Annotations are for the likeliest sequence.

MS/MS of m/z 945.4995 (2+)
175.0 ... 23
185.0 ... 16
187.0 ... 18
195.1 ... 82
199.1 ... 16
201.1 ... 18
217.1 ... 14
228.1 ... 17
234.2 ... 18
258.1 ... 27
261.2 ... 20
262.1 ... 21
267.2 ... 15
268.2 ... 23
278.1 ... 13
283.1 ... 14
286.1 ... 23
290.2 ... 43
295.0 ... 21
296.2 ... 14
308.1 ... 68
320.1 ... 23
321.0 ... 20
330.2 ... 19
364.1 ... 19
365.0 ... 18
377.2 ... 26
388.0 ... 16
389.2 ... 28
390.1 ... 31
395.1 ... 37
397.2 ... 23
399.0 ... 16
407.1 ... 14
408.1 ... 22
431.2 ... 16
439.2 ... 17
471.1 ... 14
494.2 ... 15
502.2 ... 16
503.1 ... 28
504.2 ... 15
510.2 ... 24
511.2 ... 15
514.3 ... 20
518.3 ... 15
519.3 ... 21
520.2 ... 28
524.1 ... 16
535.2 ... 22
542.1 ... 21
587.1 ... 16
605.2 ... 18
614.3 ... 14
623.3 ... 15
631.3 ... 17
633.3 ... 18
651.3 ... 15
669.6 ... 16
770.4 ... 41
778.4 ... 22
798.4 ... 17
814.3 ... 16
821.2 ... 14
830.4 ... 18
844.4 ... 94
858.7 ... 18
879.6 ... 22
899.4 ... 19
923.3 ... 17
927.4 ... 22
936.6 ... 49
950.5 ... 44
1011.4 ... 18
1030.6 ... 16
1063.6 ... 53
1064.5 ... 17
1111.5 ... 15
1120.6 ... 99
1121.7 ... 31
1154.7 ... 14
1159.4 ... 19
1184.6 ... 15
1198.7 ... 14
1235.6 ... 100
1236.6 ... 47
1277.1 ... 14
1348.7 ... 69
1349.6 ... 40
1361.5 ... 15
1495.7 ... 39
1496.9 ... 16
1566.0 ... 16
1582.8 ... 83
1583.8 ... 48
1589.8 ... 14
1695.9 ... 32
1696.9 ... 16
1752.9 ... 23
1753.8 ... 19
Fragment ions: [(175.0, "y1 +R"), (390.1, "y4 +SGA"), (631.3, "y6 +QI"), (778.4, "y7 +F"), (879.6, "y8 +T"), (950.5, "y9 +A"), (1063.6, "y10 +L"), (1120.6, "y11 +G"), (1235.6, "y12 +D"), (1348.7, "y13 +I"), (1495.7, "y14 +F"), (1582.8, "y15 +S"), (1695.9, "y16 +I"), (1752.9, "y17 +G"), (195.1, "b2 +HG"), (308.1, "b3 +I"), (395.1, "b4 +S"), (542.1, "b5 +F"), (770.4, "b7 +ID"), (1011.4, "b10 +GLA"), (228.1, "y2-H2O"), (286.1, "y3-NH3"), (614.3, "y6-NH3"), (290.2, "b3-H2O"), (377.2, "b4-H2O"), (524.1, "b5-H2O"), (514.3, "a5"), (936.6, "parent-H2O^2"), (1064.5, "y10+i"), (1121.7, "y11+i"), (1236.6, "y12+i"), (1349.6, "y13+i"), (1496.9, "y14+i"), (1583.8, "y15+i"), (1696.9, "y16+i"), (1753.8, "y17+i")]
Interpretation: HGISFIDGLATFQISGAR (near certain, 99%)
Mods: none; Molecular formula: C85H132N24O25; Calculated mass: 1888.9795 Da; Error: +2.6 ppm; Share of listed intensity explained: 53%; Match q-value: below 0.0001; Taxon: Homo sapiens; Observed mass: 1888.984 Da

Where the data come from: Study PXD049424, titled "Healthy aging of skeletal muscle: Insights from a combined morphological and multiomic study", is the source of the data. The sample analysed here came from Homo sapiens. Conditions of this sample: material: skeletal muscle biopsy; clinical group: healthy (no neuromuscular disorder); extract: whole tissue protein lysate, tryptic digest. Digest: trypsin. Instrument = Orbitrap Fusion Lumos; fragmentation = HCD. Fragment masses are of low resolution, good to about 0.5 m/z.